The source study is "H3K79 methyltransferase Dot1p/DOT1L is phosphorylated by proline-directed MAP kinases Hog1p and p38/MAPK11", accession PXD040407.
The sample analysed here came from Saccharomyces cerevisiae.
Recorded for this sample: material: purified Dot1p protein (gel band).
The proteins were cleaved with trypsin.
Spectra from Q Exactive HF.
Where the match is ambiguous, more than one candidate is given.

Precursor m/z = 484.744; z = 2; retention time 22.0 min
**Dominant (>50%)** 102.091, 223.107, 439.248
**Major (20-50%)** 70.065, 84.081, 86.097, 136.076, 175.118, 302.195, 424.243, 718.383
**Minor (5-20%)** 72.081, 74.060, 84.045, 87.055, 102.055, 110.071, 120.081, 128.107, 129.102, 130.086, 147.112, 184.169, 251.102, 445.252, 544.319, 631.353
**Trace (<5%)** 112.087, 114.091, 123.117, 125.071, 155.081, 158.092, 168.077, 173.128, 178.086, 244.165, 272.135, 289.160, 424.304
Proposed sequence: SYSSVGVNR (very strong, 99%)
PTMs: none
Formula: C40H65N13O15
Calculated monoisotopic mass: 967.4723 Da
Share of listed intensity explained: 31%
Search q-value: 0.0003
From protein: Glycerophosphocholine phosphodiesterase GDE1 (GDE1, Q02979)
Fragment annotation: 72.081 -> Imm-V | 87.055 -> Imm-N | 112.087 -> Imm-R-17 | 136.076 -> Imm-Y | 158.092 -> y1-17 | 175.118 -> y1 | 223.107 -> a2 | 251.102 -> b2 | 272.135 -> y2-17 | 289.160 -> y2 | 445.252 -> y4 | 544.319 -> y5 | 631.353 -> y6 | 718.383 -> y7